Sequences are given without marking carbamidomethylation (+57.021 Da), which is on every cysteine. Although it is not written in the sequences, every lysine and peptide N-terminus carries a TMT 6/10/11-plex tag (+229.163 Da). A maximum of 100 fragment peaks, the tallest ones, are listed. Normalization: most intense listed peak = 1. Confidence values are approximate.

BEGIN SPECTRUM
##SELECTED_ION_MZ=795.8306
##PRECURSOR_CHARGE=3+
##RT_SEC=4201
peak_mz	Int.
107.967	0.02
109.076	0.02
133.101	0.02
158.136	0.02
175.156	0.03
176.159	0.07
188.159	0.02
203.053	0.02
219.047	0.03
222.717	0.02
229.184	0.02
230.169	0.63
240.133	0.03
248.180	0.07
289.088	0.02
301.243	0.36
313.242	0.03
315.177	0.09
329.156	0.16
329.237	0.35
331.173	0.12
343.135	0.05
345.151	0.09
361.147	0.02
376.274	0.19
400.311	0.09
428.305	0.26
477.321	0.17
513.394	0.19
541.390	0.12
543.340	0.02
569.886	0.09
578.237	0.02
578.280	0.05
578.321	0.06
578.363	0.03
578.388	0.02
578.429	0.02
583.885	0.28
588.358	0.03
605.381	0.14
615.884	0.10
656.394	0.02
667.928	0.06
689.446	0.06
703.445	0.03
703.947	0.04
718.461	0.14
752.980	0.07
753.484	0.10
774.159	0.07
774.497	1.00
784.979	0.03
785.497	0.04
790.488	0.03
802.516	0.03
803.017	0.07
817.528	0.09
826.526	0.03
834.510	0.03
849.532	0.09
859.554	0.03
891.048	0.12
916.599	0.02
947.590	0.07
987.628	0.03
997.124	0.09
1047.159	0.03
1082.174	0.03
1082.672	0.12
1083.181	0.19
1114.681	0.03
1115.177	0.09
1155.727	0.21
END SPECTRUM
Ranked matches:
1. VVIM(ox)GAGKPAAVVLQTK	0.99
Modified residues: oxidation on M4
Molecular formula: C100[13C]12H196N23[15N]3O27S
Theoretical neutral mass: 2384.4798 Da
Bond coverage: 13 of 16
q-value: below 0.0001
Protein match: Neutral alpha-glucosidase AB (Ganab, Q8BHN3)
Location: 892-908
Taxon: Mus musculus
Precursor neutral mass: 2384.470 Da
Marked peaks: y1 +K at 376.274 | y2 +T at 477.321 | y3 +Q at 605.381 | y4 +L at 718.461 | y5 +V at 817.528 | y6 +V at 916.599 | y7 +A at 987.628 | y9 +PA at 1155.727 | y9++ at 578.363 | y11++ +GK at 785.497 | y13++ +GA at 849.532 | b1 +V at 329.237 | b2 +V at 428.305 | b3 +I at 541.390 | b8++ at 615.884 | b12++ at 784.979 | b13++ +V at 834.510 | b14++ +L at 891.048 | y3-NH3 at 588.358 | a1 at 301.243 | a2 at 400.311 | a3 at 513.394 | precursor-CH4SO+++ at 774.497 | PAA internal at 240.133 | GAGK internal at 543.340 | whole tag at 230.169

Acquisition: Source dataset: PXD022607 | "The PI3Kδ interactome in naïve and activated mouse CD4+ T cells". Sample organism: Mus musculus. Recorded for this sample: material: CD4+ T cell blasts; extract: streptavidin affinity purification; mixed: p110δ-AviTag vs control pull-down, unstimulated vs TCR-stimulated. Proteins were proteolysed with trypsin. Run on Q Exactive Plus, fragmented with HCD.